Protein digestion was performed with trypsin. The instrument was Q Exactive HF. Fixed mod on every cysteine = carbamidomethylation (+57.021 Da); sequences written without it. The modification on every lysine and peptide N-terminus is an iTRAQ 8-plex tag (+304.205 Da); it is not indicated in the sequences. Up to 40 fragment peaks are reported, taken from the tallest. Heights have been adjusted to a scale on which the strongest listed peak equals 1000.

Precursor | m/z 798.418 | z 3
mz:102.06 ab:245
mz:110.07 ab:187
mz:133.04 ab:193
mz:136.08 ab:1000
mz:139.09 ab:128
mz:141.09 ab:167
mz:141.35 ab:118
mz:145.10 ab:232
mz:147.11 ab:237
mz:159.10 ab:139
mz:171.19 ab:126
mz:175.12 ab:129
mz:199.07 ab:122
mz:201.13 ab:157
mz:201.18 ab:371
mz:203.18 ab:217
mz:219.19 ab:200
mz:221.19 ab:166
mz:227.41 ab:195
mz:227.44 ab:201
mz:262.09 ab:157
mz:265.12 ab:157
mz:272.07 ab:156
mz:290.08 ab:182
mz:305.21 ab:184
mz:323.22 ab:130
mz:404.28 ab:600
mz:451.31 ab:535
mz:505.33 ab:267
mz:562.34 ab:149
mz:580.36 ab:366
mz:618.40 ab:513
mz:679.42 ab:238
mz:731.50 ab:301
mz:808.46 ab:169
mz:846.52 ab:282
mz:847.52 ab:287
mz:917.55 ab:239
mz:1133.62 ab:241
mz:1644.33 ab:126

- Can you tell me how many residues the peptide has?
  Length: 15 residues.

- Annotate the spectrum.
  451.31 y1 | 580.36 y2 | 679.42 y3 | 808.46 y4 | 404.28 b1 | 505.33 b2 | 618.40 b3 | 731.50 b4 | 846.52 b5 | 917.55 b6 | 1133.62 b8 | 562.34 y2-18 | 102.06 Imm-E | 133.04 Imm-C(cam) | 136.08 Imm-Y | 305.21 tag ion | 847.52 b5 iso1

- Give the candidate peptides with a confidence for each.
  VTLLDASEYECEVEK
Confidence: almost certain, 99%

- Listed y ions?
  y1, y2, y3 and y4.